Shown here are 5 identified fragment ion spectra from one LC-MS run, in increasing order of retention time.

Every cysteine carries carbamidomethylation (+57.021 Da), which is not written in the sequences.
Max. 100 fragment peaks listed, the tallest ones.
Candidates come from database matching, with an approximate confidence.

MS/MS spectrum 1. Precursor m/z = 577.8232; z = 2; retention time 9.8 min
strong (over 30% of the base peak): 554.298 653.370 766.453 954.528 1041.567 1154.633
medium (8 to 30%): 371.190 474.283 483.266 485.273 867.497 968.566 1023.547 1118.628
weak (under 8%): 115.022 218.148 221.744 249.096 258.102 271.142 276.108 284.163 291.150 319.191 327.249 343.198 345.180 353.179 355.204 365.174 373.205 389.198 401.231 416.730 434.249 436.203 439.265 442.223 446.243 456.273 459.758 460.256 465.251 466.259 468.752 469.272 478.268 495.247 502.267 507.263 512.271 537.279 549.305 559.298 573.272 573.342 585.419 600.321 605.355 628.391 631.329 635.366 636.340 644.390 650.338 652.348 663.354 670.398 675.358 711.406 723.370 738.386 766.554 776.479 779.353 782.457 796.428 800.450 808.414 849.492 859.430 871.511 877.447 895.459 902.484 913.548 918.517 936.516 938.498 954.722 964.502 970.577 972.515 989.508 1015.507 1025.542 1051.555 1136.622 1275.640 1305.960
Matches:
  ISSTIVAQHAK | 99%
Mass error: -11.8 ppm; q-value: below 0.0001; Protein: Acetyl-CoA carboxylase (PDIGIT_LOCUS14236, A0A9W4UQD9); Species: Periconia digitata; Measured neutral mass: 1153.632 Da
Fragment ions:
218.148: y2
355.204: y3
483.266: y4
554.298: y5
653.370: y6
766.453: y7
867.497: y8
434.249: y8²⁺
954.528: y9
1041.567: y10
389.198: b4
800.450: b8
465.251: y4-H2O
537.279: y5-NH3
636.340: y6-NH3
849.492: y8-H2O
936.516: y9-H2O
1023.547: y10-H2O
512.271: y10-H2O²⁺
371.190: b4-H2O
460.256: b9-H2O²⁺

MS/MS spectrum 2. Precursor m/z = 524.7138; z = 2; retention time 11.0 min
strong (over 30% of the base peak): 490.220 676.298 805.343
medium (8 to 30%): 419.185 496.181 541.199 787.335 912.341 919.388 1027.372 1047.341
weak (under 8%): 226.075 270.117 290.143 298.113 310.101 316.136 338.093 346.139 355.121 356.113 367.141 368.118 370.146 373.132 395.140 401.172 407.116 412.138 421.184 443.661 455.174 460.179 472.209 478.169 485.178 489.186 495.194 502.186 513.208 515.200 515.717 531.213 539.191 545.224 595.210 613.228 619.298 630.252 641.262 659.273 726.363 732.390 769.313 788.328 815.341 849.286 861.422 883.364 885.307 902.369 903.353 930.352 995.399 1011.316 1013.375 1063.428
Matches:
  ENEWAEDR | 99%
Mass error: -12.1 ppm; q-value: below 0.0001; Protein: E3 ubiquitin ligase complex SCF subunit (PDIGIT_LOCUS6329, A0A9W4XQ39); Species: Periconia digitata; Measured neutral mass: 1047.413 Da
Fragment ions:
290.143: y2
419.185: y3
490.220: y4
676.298: y5
805.343: y6
919.388: y7
373.132: b3
630.252: b5
401.172: y3-H2O
472.209: y4-H2O
659.273: y5-NH3
787.335: y6-H2O
355.121: b3-H2O
541.199: b4-H2O
613.228: b5-NH3
515.717: precursor-H2O²⁺
502.186: WAED internal

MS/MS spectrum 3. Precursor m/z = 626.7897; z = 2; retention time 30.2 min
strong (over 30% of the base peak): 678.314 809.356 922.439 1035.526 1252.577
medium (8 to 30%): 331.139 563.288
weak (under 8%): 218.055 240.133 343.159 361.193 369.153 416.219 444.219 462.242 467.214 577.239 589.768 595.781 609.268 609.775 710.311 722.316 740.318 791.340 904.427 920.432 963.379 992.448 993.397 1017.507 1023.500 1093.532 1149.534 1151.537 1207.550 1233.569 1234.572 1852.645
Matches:
  GCLIMDTTWR | 99%
Mass error: -7.3 ppm; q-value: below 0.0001; Protein: Pyruvate carboxylase (PDIGIT_LOCUS14674, A0A9W4UVI6); Species: Periconia digitata; Measured neutral mass: 1251.565 Da
Fragment ions:
361.193: y2
462.242: y3
563.288: y4
678.314: y5
809.356: y6
922.439: y7
1035.526: y8
218.055: b2
331.139: b3
444.219: b4
791.340: b7
904.427: y7-H2O
1017.507: y8-H2O
589.768: y9-NH3²⁺
1252.577: precursor

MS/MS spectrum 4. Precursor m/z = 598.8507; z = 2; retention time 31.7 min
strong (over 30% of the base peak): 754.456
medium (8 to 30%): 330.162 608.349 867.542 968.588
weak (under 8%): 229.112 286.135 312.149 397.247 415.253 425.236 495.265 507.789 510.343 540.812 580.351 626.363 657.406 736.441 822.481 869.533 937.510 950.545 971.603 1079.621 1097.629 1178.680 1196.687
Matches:
  VETIPFLHLK | 99%
Mass error: -8.1 ppm; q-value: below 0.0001; Protein: Fatty acid synthase subunit alpha (PDIGIT_LOCUS13350, A0A9W4UQV6); Species: Periconia digitata; Measured neutral mass: 1195.687 Da
Fragment ions:
510.343: y4
657.406: y5
754.456: y6
867.542: y7
968.588: y8
1097.629: y9
330.162: b3
937.510: b8
1079.621: y9-H2O
425.236: b4-H2O
608.349: PFLHL internal

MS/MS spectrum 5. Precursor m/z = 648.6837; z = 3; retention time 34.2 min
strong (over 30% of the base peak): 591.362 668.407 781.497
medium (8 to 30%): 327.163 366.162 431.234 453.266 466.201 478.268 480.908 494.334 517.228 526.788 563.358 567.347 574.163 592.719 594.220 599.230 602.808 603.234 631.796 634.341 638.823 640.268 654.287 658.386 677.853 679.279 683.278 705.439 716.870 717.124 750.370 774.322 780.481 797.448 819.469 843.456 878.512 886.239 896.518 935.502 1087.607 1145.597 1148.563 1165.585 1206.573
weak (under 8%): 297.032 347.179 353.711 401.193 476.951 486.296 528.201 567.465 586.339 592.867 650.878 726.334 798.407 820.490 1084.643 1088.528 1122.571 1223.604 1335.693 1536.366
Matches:
  HLNLILDDGGDLTALVHK | 90%
Mass error: -9.4 ppm; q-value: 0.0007; Protein: Adenosylhomocysteinase (PDIGIT_LOCUS579, A0A9W4XDB4); Species: Periconia digitata; Measured neutral mass: 1943.029 Da
Fragment ions:
668.407: y6
781.497: y7
896.518: y8
478.268: b4
591.362: b5
819.469: b7
638.823: b12²⁺
878.512: y8-H2O
1223.604: y12-NH3
1335.693: y13-H2O
347.179: b3-H2O

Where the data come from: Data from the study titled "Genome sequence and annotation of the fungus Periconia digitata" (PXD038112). Sample from Periconia digitata. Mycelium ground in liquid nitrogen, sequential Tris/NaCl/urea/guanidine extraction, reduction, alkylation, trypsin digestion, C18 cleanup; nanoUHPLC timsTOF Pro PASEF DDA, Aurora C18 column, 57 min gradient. Sample conditions: strain: Y3 (CNCM I-4278); material: mycelium. Protease used: trypsin. Spectra were acquired on timsTOF Pro.